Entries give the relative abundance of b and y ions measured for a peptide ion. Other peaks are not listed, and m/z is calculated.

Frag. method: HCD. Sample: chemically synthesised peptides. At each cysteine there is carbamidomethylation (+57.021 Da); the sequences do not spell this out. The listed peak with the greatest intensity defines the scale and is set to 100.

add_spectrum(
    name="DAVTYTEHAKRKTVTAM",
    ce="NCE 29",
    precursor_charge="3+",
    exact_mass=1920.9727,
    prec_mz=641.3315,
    ions=[(818.927,100,"y14^2+"),(768.404,33,"y13^2+"),(868.462,27,"y15^2+"),(187.071,23,"b2"),(686.872,13,"y12^2+"),(286.140,11,"b3"),(387.187,5,"b4"),(150.058,4,"y1"),(886.968,4,"b16^2+"),(571.827,3,"y10^2+"),(636.348,3,"y11^2+"),(851.450,2,"b15^2+"),(221.095,2,"y2"),(800.926,1,"b14^2+"),(806.455,1,"y7"),(503.297,1,"y9^2+"),(1005.587,1,"y9"),(903.980,1,"y16^2+"),(322.143,1,"y3"),(650.354,1,"y6"),(934.550,1,"y8"),(1142.646,1,"y10"),(700.868,1,"b12^2+")]
)

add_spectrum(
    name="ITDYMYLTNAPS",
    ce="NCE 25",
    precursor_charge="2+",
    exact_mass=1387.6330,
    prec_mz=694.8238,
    ions=[(203.103,100,"y2"),(1186.545,26,"b10"),(787.333,13,"b6"),(274.140,7,"y3"),(900.417,6,"b7"),(624.270,5,"b5"),(106.050,5,"y1"),(602.314,4,"y6"),(489.230,4,"y5"),(215.139,3,"b2"),(493.229,3,"b4"),(765.378,2,"y7"),(330.166,2,"b3"),(388.183,2,"y4")]
)

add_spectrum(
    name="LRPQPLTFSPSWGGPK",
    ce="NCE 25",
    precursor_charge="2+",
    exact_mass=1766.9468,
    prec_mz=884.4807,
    ions=[(1498.769,100,"y14"),(270.192,91,"b2"),(1524.796,76,"b14"),(728.373,75,"y7"),(358.208,71,"y4"),(749.888,70,"y14^2+"),(244.166,67,"y2"),(1040.589,56,"b9"),(1410.753,50,"b12"),(1467.774,47,"b13"),(1273.658,44,"y12"),(815.405,43,"y8"),(301.187,42,"y3"),(495.304,28,"b4"),(953.557,25,"b8"),(544.288,23,"y5"),(705.441,20,"b6"),(1224.674,19,"b11"),(962.473,17,"y9"),(806.488,14,"b7"),(1063.521,13,"y10"),(637.332,8,"y12^2+")]
)

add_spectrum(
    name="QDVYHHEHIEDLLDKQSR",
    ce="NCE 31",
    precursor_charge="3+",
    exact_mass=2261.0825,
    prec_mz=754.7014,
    ions=[(518.305,100,"y4"),(810.410,97,"y13^2+"),(1103.569,92,"y9"),(746.416,79,"y6"),(633.331,69,"y5"),(859.500,61,"y7"),(878.940,58,"y14^2+"),(244.093,57,"b2"),(974.527,50,"y8"),(677.360,43,"y11^2+"),(960.472,42,"y15^2+"),(430.253,39,"y7^2+"),(523.726,38,"b8^2+"),(1010.006,36,"y16^2+"),(343.161,33,"b3"),(175.119,30,"y1"),(1216.653,18,"y10"),(702.302,14,"b11^2+"),(741.881,12,"y12^2+"),(262.151,11,"y2")]
)

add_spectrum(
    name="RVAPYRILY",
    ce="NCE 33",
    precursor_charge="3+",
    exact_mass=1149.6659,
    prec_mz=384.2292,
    ions=[(372.219,100,"b6^2+"),(182.081,63,"y1"),(327.214,28,"b3"),(428.761,24,"b7^2+"),(256.177,13,"b2"),(727.414,13,"y5"),(587.330,11,"b5"),(564.350,11,"y4"),(485.303,10,"b8^2+"),(824.466,7,"y6")]
)

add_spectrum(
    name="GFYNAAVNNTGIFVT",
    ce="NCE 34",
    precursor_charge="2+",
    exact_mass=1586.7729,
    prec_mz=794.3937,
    ions=[(219.134,100,"y2"),(553.241,99,"b5"),(120.066,82,"y1"),(723.346,81,"b7"),(205.097,77,"b2"),(624.278,70,"b6"),(1109.501,67,"b11"),(368.160,54,"b3"),(1052.480,29,"b10"),(482.203,21,"b4"),(366.202,16,"y3")]
)

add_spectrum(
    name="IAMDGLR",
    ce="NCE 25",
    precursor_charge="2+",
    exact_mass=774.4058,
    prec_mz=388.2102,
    ions=[(591.292,100,"y5"),(662.329,91,"y6"),(185.128,31,"b2"),(345.224,30,"y3"),(460.251,24,"y4"),(175.119,6,"y1"),(296.150,3,"y5^2+"),(316.169,1,"b3"),(288.203,1,"y2"),(331.668,1,"y6^2+"),(431.196,1,"b4")]
)

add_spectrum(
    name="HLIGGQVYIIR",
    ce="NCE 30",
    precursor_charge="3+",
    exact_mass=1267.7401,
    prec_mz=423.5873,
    ions=[(564.350,100,"y4"),(606.336,56,"b6"),(401.287,49,"y3"),(663.419,28,"y5"),(251.150,25,"b2"),(288.203,22,"y2"),(175.119,18,"y1"),(478.277,17,"b5"),(364.234,13,"b3"),(705.404,12,"b7"),(421.256,9,"b4"),(282.679,6,"y4^2+"),(201.147,2,"y3^2+")]
)

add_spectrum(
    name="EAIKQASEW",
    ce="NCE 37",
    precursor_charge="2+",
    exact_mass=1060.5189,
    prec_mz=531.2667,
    ions=[(205.097,100,"y1"),(201.087,27,"b2"),(748.362,9,"y6"),(570.325,5,"b5"),(314.171,5,"b3"),(641.362,4,"b6"),(728.394,2,"b7"),(442.266,2,"b4"),(334.140,2,"y2"),(861.446,2,"y7"),(857.436,1,"b8"),(421.172,1,"y3"),(620.267,1,"y5"),(492.209,1,"y4"),(932.484,1,"y8"),(431.227,1,"y7^2+")]
)

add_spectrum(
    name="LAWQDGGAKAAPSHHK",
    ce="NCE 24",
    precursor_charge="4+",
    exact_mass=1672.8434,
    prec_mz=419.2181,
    ions=[(652.329,100,"y13^2+"),(497.248,100,"y14^3+"),(588.299,82,"y12^2+"),(185.128,52,"b2"),(605.315,32,"y5"),(520.927,31,"y15^3+"),(530.786,24,"y11^2+"),(435.222,15,"y13^3+"),(147.113,14,"y1"),(303.161,13,"y5^2+"),(354.193,11,"y11^3+"),(747.390,9,"y7"),(676.353,9,"y6"),(671.315,9,"b6"),(284.172,9,"y2"),(508.263,7,"y4"),(745.368,6,"y14^2+"),(535.275,5,"b11^2+"),(421.231,5,"y3"),(502.275,5,"y10^2+"),(438.246,4,"y8^2+"),(374.198,4,"y7^2+"),(371.208,3,"b3"),(338.680,2,"y6^2+"),(226.122,2,"y6^3+")]
)